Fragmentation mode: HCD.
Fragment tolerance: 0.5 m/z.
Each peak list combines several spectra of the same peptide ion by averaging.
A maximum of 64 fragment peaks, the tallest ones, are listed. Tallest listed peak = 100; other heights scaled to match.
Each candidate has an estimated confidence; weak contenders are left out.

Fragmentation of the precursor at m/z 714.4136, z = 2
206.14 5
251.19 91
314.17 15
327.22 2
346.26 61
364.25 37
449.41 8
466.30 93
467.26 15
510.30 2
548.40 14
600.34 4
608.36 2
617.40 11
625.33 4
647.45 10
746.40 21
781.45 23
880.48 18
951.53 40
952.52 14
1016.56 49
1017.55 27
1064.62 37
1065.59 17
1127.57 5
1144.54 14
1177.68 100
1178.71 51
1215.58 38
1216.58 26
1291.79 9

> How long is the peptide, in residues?
13 residues in total.

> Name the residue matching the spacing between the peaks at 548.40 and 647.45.
Taking the difference yields 99.05, in agreement with valine (V), residue mass 99.07.

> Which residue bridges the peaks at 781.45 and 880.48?
The step is 99.03; valine (V) has residue mass 99.07 and matches it.

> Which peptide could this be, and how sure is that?
1) HILIAVDL[Label:13C(6)]SPESK, probability 99%

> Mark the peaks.
  251.19 b2
  346.26 b3-H2O
  364.25 b3
  449.41 a4
  548.40 b5
  647.45 b6
  781.45 y7
  880.48 y8
  951.53 y9
  952.52 y9 13C
  1064.62 y10
  1177.68 y11
  1178.71 y11 13C

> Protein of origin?
Universal stress protein A (uspA, P0AED0), residues 5 to 17.

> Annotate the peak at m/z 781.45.
At m/z 781.45 the ion is y7, which denotes the last 7 residues (DLSPESK), charge 1+.

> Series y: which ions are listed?
y7, y8, y9, y10 and y11.

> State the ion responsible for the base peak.
That peak, m/z 1177.68, is y11: the last 11 residues (LIAVDLSPESK), charge 1+.